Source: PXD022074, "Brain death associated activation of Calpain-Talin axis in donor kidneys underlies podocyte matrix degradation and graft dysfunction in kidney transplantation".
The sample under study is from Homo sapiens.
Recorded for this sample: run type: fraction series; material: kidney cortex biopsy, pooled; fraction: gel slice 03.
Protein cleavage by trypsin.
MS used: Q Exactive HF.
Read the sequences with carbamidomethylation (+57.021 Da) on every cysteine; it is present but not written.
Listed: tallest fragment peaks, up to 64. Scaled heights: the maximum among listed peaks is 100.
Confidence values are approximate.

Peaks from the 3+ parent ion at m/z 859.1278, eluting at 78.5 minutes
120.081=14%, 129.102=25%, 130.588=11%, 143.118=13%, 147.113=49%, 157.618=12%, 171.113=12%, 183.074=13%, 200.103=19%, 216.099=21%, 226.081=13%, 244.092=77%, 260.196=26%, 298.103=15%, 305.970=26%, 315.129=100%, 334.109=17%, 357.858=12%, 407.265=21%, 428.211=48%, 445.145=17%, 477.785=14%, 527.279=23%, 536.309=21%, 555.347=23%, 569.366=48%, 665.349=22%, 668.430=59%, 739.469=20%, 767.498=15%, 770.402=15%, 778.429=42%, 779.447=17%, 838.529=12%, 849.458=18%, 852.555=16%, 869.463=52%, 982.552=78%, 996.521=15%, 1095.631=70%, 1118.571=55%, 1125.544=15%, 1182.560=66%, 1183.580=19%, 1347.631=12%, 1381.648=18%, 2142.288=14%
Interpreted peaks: 147.113 is y1 +K; 260.196 is y2 +L; 407.265 is y3 +F; 536.309 is y4 +E; 665.349 is y5 +E; 778.429 is y6 +L; 849.458 is y7 +A; 996.521 is y8 +M[Oxidation]; 1125.544 is y9 +E; 1182.560 is y10 +G; 1381.648 is y12 +AQ; 244.092 is b2 +NE; 315.129 is b3 +A; 428.211 is b4 +I; 527.279 is b5 +V; 770.402 is b7 +KD; 869.463 is b8 +V; 982.552 is b9 +L; 1095.631 is b10 +L; 129.102 is y1-H2O; 1118.571 is y10-CH4SO; 226.081 is b2-H2O; 298.103 is b3-NH3; 216.099 is a2; 143.118 is int. VA-CO; 171.113 is int. VA; 200.103 is int. AQ; 120.081 is Imm-F
Top hit: NEAIVKDVLLVAQGEM[Oxidation]ALEEFLK 99%
Modifications: oxidation on M16
Chemical formula: C115H191N27O37S
Calculated mass: 2574.3615 Da
Matched intensity: 72%
Backbone bonds with an ion: 19 of 22
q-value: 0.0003
Protein match: Cytoplasmic dynein 1 heavy chain 1 (DYNC1H1, Q14204)
Position in protein: 1442-1464